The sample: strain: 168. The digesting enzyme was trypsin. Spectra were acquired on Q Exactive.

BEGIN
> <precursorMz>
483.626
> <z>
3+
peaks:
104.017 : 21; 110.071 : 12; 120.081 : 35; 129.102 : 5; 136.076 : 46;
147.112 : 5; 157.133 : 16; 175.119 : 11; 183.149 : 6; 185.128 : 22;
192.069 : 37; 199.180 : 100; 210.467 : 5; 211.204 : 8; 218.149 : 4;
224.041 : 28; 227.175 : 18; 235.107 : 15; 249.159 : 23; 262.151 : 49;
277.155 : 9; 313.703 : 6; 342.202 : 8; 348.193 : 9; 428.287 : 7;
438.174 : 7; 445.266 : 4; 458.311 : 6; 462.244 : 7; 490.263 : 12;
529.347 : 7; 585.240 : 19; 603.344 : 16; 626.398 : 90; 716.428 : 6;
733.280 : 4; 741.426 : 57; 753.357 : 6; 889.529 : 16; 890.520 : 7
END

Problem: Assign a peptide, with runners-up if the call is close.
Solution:
* IYALVPLNHPLAK - 0.99

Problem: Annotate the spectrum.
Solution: 110.071 = imm. H | 129.102 = y1-H2O | 136.076 = imm. Y | 147.112 = y1 | 218.149 = y2 | 249.159 = a2 | 277.155 = b2 | 348.193 = b3 | 428.287 = y4 | 445.266 = y8 2+ | 889.529 = y8

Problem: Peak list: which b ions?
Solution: b2 and b3.